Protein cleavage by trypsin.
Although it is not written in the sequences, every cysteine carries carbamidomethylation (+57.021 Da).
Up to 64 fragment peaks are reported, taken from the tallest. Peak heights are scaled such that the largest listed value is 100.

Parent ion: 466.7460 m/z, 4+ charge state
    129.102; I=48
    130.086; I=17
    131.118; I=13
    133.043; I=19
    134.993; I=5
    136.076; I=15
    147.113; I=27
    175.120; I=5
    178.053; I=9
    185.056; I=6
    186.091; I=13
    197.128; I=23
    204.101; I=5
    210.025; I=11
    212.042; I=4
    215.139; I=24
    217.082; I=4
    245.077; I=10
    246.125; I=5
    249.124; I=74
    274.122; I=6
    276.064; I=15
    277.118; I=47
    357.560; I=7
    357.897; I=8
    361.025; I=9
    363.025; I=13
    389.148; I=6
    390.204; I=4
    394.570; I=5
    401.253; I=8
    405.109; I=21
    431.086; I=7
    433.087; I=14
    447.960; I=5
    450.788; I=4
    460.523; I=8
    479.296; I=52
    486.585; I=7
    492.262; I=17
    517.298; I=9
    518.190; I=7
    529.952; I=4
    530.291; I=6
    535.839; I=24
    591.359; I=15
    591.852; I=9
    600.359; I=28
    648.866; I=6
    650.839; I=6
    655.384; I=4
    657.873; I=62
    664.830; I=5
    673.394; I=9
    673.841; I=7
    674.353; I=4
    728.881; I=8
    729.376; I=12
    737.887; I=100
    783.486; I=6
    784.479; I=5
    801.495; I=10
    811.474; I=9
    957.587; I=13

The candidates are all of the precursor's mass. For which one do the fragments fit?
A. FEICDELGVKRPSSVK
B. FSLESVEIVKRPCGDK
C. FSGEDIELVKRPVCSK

Choose A, FEICDELGVKRPSSVK. Compare the matched b and y ions: 17 for A, 1 for B and 1 for C.

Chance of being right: 99%
Annotation: y1+ at 147.11 | y5+ at 517.30 | y6+ at 673.39 | y7+ at 801.50 | y7++ at 401.25 | y8++ at 450.79 | y9+ at 957.59 | y9++ at 479.30 | y10++ at 535.84 | y10+++ at 357.56 | y11++ at 600.36 | y12++ at 657.87 | y13++ at 737.89 | y13+++ at 492.26 | y14+++ at 529.95 | b2+ at 277.12 | b3+ at 390.20 | y1-H2O+ at 129.10 | y1-NH3+ at 130.09 | y6-H2O+ at 655.38 | y7-H2O+ at 783.49 | y11-H2O++ at 591.36 | y11-NH3++ at 591.85 | y12-H2O++ at 648.87 | y13-H2O++ at 728.88 | y13-NH3++ at 729.38 | a2+ at 249.12 | DE-CO internal at 217.08 | DE internal at 245.08 | IC-CO internal at 246.13 | IC internal at 274.12 | CD internal at 276.06 | ICD internal at 389.15 | CDE internal at 405.11 | EICD internal at 518.19 | imm(C(cam)) at 133.04 | y10+++ iso1 at 357.90 | y14+++ iso1 at 530.29